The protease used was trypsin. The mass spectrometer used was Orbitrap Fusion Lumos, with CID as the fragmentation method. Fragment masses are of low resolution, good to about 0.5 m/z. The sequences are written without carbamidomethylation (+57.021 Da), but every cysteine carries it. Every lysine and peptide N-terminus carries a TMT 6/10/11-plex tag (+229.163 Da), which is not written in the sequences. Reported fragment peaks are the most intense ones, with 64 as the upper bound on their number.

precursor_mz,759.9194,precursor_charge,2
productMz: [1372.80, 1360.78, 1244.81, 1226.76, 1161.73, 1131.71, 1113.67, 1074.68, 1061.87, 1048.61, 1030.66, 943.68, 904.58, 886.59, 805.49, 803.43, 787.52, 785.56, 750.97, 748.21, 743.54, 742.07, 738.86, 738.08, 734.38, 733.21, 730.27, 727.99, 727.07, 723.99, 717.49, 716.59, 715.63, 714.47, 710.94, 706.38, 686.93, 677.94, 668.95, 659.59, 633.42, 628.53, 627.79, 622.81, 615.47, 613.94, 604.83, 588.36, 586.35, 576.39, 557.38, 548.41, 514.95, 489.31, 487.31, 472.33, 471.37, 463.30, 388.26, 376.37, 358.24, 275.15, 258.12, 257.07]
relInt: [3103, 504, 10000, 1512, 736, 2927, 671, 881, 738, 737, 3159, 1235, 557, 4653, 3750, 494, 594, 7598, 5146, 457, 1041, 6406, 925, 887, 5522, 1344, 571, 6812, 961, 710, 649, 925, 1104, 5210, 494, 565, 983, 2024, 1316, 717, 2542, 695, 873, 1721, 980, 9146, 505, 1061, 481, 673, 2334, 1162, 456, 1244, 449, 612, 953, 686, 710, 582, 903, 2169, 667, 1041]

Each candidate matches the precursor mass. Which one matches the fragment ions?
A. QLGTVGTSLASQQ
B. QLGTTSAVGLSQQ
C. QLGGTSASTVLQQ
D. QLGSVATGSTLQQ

D. Count the b and y ions that match: 12 for A, 8 for B, 11 for C and 21 for D.

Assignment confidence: 99%
Identified fragments: 275.15 (y2 +QQ), 388.26 (y3 +L), 489.31 (y4 +T), 576.39 (y5 +S), 633.42 (y6 +G), 734.38 (y7 +T), 805.49 (y8 +A), 904.58 (y9 +V), 1048.61 (y11 +GS), 1161.73 (y12 +L), 358.24 (b1 +Q), 471.37 (b2 +L), 615.47 (b4 +GS), 714.47 (b5 +V), 785.56 (b6 +A), 886.59 (b7 +T), 943.68 (b8 +G), 1030.66 (b9 +S), 1131.71 (b10 +T), 1244.81 (b11 +L), 1372.80 (b12 +Q), 787.52 (y8-H2O), 1113.67 (b10-H2O), 1226.76 (b11-H2O), 750.97 (prec-H2O²⁺), 715.63 (b5+i)